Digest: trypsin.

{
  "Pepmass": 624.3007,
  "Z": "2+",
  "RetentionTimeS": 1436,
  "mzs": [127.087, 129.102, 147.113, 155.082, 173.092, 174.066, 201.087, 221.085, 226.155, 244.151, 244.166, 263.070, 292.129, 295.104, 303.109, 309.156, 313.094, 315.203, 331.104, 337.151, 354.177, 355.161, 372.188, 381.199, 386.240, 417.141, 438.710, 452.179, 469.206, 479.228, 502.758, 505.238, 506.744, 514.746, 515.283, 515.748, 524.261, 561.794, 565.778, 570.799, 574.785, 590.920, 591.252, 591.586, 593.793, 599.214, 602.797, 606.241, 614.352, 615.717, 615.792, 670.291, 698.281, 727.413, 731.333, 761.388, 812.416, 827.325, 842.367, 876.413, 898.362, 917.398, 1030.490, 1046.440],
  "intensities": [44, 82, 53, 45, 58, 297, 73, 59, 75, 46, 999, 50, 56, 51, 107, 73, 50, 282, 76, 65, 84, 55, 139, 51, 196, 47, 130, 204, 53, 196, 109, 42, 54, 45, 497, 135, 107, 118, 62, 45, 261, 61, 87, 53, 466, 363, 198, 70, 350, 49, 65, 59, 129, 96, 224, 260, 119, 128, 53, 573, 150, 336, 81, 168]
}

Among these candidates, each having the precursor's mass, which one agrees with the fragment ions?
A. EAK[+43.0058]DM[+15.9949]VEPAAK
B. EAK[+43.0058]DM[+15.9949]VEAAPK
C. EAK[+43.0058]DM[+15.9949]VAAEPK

EAK[+43.0058]DM[+15.9949]VEAAPK, choice B. b and y ions matched in the spectrum: 11 for A, 13 for B and 11 for C.

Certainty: 90%
Peak assignments: 129.102 y1-H2O, 147.113 y1, 173.092 a2, 201.087 b2, 226.155 y2-H2O, 244.166 y2, 263.070 internal DM[+15.9949], 315.203 y3, 354.177 b3-H2O, 355.161 b3-NH3, 372.188 b3, 381.199 y7²⁺, 386.240 y4, 438.710 y8²⁺, 469.206 b4-H2O, 515.283 y5, 515.748 y9-NH3²⁺, 524.261 y9²⁺, 614.352 y6, 615.792 p-NH3²⁺, 761.388 y7, 812.416 y8-CH4SO, 876.413 y8, 1030.490 y9-NH3